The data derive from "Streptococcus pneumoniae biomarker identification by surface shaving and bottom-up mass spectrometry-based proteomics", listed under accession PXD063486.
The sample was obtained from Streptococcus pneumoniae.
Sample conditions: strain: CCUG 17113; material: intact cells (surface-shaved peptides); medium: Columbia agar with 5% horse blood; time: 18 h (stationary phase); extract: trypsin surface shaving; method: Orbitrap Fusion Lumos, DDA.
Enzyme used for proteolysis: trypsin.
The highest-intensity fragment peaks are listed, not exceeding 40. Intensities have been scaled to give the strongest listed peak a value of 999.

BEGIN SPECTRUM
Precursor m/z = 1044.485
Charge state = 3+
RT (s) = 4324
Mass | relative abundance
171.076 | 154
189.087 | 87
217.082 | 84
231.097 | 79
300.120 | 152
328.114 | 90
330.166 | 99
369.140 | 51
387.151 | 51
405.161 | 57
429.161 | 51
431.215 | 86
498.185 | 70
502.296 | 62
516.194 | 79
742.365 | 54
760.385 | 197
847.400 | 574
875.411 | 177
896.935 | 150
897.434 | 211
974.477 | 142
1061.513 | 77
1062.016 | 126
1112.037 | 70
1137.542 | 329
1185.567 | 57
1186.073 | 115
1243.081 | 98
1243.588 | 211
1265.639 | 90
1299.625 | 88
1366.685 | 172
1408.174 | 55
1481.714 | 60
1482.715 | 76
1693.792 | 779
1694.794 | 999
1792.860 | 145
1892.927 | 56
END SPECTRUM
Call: STESELDFTTEVVPDDTKYVDEEVVER (very high)
Elemental formula: C134H207N31O55; Calculated mass: 3130.4354 Da; Bonds covered: 17 of 26; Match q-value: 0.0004; Source protein: Zinc metalloprotease ZmpB (zmpB, Q8DQN5); Taxon: Streptococcus pneumoniae; Measured neutral mass: 3130.433 Da; Residues the ladder does not order: S1-T2, E3-S4, T10-V12, P14-D15, V24-R27
Labelled peaks: 171.08 b2-H2O, 189.09 b2, 217.08 internal-ES, 231.10 internal-TE, 300.12 b3-H2O, 328.11 internal-PDD, 330.17 internal-SEL, 387.15 b4-H2O, 405.16 b4, 429.16 internal-PDDT, 431.22 internal-TTEV, 502.30 y4, 516.19 b5-H2O, 760.39 y6, 847.40 y14++, 875.41 y7, 896.94 y15++, 897.43 y15++ M+1, 974.48 y8, 1061.51 y18++, 1062.02 y18++ M+1, 1112.04 y19++, 1137.54 y9, 1185.57 y20++, 1186.07 y20++ M+1, 1243.08 y21++, 1243.59 y21++ M+1, 1265.64 y10, 1299.63 y22++, 1366.69 y11, 1481.71 y12, 1482.72 y12 M+1, 1693.79 y14, 1694.79 y14 M+1, 1792.86 y15